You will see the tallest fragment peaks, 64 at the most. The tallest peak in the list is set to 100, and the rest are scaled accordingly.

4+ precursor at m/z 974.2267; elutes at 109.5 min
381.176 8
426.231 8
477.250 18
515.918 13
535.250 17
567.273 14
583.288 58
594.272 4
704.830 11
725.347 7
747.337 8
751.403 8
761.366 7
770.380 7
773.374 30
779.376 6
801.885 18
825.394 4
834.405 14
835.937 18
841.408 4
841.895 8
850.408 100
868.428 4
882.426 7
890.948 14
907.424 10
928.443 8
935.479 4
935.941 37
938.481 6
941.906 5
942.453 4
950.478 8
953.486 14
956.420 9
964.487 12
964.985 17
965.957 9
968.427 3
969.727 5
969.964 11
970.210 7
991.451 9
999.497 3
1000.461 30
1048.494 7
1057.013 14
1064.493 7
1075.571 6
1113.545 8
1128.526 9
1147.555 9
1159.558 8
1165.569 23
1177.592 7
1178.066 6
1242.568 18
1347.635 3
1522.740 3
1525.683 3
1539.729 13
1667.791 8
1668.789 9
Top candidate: SEGTFGIHVAENPSIQLLEGNPGPPADPDGGPRPQADR picked at isotope +1
Assignment confidence: probable
Calculated monoisotopic mass: 3891.8776 Da
Matched intensity: 78%
Source protein: Mitochondrial antiviral-signaling protein (MAVS, Q7Z434)
Residues: 462-499
Peak assignments:
- 381.176: internal-PPAD
- 426.231: internal-PSIQ
- 477.250: y9^2
- 515.918: y15^3
- 535.250: internal-PGPPAD
- 567.273: y17^3
- 583.288: y11^2
- 704.830: b14-H2O^2
- 761.366: b15-H2O^2
- 770.380: b15^2
- 773.374: y15^2
- 801.885: y16^2
- 825.394: b16-H2O^2
- 834.405: b16^2
- 841.408: y17-H2O^2
- 841.895: y17-NH3^2
- 850.408: y17^2
- 882.426: b17-NH3^2
- 890.948: b17^2
- 907.424: y18^2
- 928.443: b9
- 935.479: y9-H2O
- 935.941: y19^2
- 938.481: b18-H2O^2
- 953.486: y9
- 969.727: precursor-NH3^4
- 991.451: y20-H2O^2
- 999.497: b10
- 1000.461: y20^2
- 1048.494: y21-NH3^2
- 1057.013: y21^2
- 1113.545: y22^2
- 1128.526: b11
- 1147.555: y11-H2O
- 1165.569: y11
- 1177.592: y23^2
- 1242.568: b12
- 1522.740: b15-NH3
- 1539.729: b15
- 1667.791: b16
- 1668.789: b16 13C

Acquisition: Organism of origin: Homo sapiens. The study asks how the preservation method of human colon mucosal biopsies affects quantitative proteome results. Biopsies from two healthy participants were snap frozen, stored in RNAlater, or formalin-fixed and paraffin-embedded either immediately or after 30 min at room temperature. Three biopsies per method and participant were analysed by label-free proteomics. Recorded for this sample: material: colon mucosal biopsy (sigmoid colon); clinical group: healthy; treatment: RNAlater; time: 0 min before stabilization; method: label-free nanoLC-MS/MS, Q Exactive Plus, positive HCD. The proteins underwent trypsin digestion. The peptide ions were fragmented by HCD.